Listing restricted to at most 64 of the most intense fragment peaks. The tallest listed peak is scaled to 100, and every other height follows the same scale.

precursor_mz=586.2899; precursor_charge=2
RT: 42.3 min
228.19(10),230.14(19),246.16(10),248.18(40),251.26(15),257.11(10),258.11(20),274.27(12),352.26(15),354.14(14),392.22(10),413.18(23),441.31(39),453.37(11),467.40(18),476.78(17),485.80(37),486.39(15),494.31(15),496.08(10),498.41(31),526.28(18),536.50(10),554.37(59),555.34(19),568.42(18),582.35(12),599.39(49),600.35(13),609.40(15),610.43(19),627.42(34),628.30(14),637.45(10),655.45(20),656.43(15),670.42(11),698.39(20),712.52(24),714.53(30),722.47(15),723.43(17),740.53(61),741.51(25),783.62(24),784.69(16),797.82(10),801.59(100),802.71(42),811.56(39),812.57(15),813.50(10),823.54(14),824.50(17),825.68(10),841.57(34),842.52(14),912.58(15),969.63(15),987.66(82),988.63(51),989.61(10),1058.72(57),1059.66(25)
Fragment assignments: 248.18 (y2), 498.41 (y4), 599.39 (y5), 600.35 (y5 M+1), 714.53 (y6), 801.59 (y7), 802.71 (y7 M+1), 811.56 (b7), 812.57 (b7 M+1), 969.63 (y8-18), 987.66 (y8), 988.63 (y8 M+1), 1058.72 (y9), 1059.66 (y9 M+1)
Peptide: IAWSDTHITQ
Match confidence: high, 99%
Modified residues: none; Molecular formula: C52H78N14O17; Calculated mass: 1170.5669 Da; Precursor error: -1.4 ppm; Precursor neutral mass: 1170.565 Da; Order not shown by the fragments: T9-Q10

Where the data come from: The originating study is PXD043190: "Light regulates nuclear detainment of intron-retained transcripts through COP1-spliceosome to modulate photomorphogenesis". Organism: Arabidopsis thaliana. Sample conditions: genotype: DCS4 overexpression (Flag tag); treatment: immunoprecipitation bait DCS4 (Flag tag). Cleaved with trypsin. Acquired on Orbitrap Fusion with HCD. Fragment tolerance: 0.5 m/z.